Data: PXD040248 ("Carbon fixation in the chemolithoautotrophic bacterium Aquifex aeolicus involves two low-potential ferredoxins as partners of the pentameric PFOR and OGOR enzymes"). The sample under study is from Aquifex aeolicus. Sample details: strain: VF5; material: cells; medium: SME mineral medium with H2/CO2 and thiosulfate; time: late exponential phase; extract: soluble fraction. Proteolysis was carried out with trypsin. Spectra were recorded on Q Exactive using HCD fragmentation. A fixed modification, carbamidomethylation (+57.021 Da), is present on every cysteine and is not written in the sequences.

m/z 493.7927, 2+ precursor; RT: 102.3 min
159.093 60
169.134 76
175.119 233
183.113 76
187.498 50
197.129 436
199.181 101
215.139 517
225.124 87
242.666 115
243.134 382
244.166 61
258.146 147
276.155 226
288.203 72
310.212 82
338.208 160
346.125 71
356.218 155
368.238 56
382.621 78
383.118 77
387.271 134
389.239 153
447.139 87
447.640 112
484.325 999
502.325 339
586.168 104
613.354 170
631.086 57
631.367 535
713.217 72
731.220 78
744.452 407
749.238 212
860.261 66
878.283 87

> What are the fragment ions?
y(2)+ +EK 276.155; y(3)+ +I 389.239; y(4)+ +L 502.325; y(5)+ +E 631.367; y(6)+ +I 744.452; b(2)+ +EL 243.134; b(3)+ +I 356.218; y(2)-H2O+ 258.146; y(5)-H2O+ 613.354; b(2)-H2O+ 225.124; b(3)-H2O+ 338.208; a(2)+ 215.139

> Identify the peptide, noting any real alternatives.
ELIELIEK
Confidence: 0.99
Other contenders: none

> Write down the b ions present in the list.
b2 and b3.

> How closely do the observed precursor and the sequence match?
The mass error is +1.3 ppm, as the calculated m/z is 493.7921.

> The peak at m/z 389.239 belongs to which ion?
That's y(3)+ at m/z 389.239, in other words the last 3 residues (IEK), charge 1+.